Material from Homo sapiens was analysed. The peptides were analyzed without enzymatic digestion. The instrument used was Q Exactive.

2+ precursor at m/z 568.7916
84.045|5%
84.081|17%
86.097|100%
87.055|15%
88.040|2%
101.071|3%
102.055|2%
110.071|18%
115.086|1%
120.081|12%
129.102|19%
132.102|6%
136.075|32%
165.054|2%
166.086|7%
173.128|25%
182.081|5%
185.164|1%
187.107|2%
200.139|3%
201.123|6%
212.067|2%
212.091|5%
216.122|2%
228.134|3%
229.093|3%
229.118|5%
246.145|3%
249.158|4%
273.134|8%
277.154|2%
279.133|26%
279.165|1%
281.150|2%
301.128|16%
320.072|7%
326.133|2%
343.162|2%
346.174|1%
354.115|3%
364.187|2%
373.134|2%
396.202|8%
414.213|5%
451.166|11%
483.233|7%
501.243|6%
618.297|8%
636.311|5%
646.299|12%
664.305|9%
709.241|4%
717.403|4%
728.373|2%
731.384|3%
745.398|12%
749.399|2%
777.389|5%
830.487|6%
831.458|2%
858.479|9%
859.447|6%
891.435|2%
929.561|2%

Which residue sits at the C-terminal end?
Leucine or isoleucine [L/I].

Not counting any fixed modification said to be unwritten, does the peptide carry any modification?
No reportable modification.

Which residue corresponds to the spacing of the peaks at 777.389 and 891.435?
The two peaks differ by 114.046; this matches asparagine (N), residue mass 114.043.

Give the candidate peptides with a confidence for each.
HYLSYLNNL
Match confidence: 99%

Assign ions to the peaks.
- imm(L/I), 86.10
- imm(N), 87.06
- imm(H), 110.07
- y(1), 132.10
- imm(Y), 136.08
- LS-28 internal, 173.13
- LS internal, 201.12
- y(2)-18, 228.13
- NN internal, 229.09
- y(2)-17, 229.12
- y(2), 246.15
- YL-28 internal, 249.16
- a(2), 273.13
- YL internal, 277.15
- b(2), 301.13
- y(3)-17, 343.16
- YLS-18 internal, 346.17
- YLS internal, 364.19
- b(3)-18, 396.20
- b(3), 414.21
- b(4)-18, 483.23
- b(4), 501.24
- a(5), 636.31
- b(5)-18, 646.30
- b(5), 664.31
- a(6), 749.40
- b(6), 777.39
- b(7), 891.44